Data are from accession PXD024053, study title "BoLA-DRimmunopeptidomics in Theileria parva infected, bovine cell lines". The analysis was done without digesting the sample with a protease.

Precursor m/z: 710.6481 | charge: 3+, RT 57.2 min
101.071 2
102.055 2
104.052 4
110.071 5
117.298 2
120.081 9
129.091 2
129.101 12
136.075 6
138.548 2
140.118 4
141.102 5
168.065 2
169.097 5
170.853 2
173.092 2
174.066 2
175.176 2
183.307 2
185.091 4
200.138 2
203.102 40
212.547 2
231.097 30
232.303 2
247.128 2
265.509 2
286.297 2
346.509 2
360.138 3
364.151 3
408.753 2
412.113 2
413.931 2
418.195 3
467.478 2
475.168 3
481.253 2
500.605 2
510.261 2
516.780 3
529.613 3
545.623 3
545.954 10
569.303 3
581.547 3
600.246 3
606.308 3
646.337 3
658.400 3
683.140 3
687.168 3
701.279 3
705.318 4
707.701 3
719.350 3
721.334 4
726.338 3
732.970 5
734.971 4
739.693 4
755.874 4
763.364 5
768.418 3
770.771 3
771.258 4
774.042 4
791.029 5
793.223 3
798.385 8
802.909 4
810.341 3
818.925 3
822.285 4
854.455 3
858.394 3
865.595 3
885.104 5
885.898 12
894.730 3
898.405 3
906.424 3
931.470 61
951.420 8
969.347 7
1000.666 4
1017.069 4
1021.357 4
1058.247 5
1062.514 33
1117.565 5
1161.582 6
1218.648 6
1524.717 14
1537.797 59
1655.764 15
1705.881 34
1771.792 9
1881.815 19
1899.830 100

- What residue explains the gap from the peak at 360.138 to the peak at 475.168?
  Gap: 115.030 | Match: aspartate (D) | Residue mass: 115.027

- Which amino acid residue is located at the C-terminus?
  S, serine.

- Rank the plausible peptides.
  TEEDMSEFVMPIDKEKDS
Confidence: very strong, 99%

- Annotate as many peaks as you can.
  606.308,y5
721.334,y6 +D
931.470,y8 +PI
1062.514,y9 +M
1161.582,y10 +V
719.350,y12^2+ +EF
1524.717,y13 +S
1655.764,y14 +M
885.898,y15^2+ +D
1899.830,y16 +E
231.097,b2 +TE
360.138,b3 +E
475.168,b4 +D
822.285,b7 +MSE
969.347,b8 +F
1881.815,y16-18
203.102,a2
364.151,int. SEF
102.055,imm. E
104.052,imm. M
120.081,imm. F

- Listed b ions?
  b2, b3, b4, b7 and b8.